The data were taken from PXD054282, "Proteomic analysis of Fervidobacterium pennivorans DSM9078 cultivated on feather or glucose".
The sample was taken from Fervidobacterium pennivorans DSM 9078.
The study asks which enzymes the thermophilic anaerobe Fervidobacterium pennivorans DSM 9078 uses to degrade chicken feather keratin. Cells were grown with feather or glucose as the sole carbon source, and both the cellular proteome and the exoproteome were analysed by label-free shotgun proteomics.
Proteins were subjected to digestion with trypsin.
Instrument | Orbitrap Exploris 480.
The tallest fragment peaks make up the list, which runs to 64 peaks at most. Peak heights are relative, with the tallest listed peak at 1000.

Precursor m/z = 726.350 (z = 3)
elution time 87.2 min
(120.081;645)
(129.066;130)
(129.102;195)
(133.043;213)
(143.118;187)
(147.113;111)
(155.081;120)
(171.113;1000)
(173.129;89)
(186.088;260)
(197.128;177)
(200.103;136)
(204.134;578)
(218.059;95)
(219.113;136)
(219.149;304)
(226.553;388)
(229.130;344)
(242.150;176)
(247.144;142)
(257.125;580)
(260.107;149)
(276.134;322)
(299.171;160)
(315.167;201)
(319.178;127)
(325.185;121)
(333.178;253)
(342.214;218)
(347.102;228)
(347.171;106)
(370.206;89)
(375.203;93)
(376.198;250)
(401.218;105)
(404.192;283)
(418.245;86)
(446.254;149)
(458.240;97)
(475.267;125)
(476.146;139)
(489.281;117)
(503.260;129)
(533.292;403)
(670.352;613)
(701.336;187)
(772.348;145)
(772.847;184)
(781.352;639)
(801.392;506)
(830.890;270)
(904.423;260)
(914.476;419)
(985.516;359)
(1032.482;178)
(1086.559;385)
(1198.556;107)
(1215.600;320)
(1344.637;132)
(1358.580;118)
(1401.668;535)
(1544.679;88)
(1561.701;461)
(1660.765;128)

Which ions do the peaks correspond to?
m/z 120.081: immonium F
m/z 129.066: int GA
m/z 129.102: y1-H2O
m/z 133.043: immonium C(cam)
m/z 143.118: a2
m/z 147.113: y1
m/z 171.113: b2
m/z 186.088: int GAG
m/z 200.103: int AGA
m/z 204.134: y2
m/z 218.059: int C[Carbamidomethyl]G
m/z 219.113: int AF
m/z 219.149: int FV-CO
m/z 242.150: b3
m/z 247.144: int FV
m/z 257.125: int GAGA
m/z 260.107: int VC[Carbamidomethyl]
m/z 276.134: int GAF
m/z 299.171: b4
m/z 315.167: y3-H2O
m/z 333.178: y3
m/z 342.214: a5
m/z 347.102: int C[Carbamidomethyl]GE
m/z 347.171: int AGAF
m/z 370.206: b5
m/z 375.203: int GAFV
m/z 476.146: int C[Carbamidomethyl]GEE
m/z 533.292: y5
m/z 670.352: y6
m/z 701.336: y13++
m/z 772.348: y14-H2O++
m/z 772.847: y14-NH3++
m/z 781.352: y14++
m/z 801.392: y7
m/z 830.890: y15++
m/z 904.423: y16++
m/z 914.476: y8
m/z 985.516: y9
m/z 1032.482: y20++
m/z 1086.559: y10
m/z 1215.600: y11
m/z 1344.637: y12
m/z 1401.668: y13
m/z 1544.679: y14-NH3
m/z 1561.701: y14
m/z 1660.765: y15

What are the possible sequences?
IGAGAFVC[Carbamidomethyl]GEETALMHSIEGK 0.99

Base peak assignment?
mz=171.113; ion=b2; description=the first 2 residues (IG), charge 1+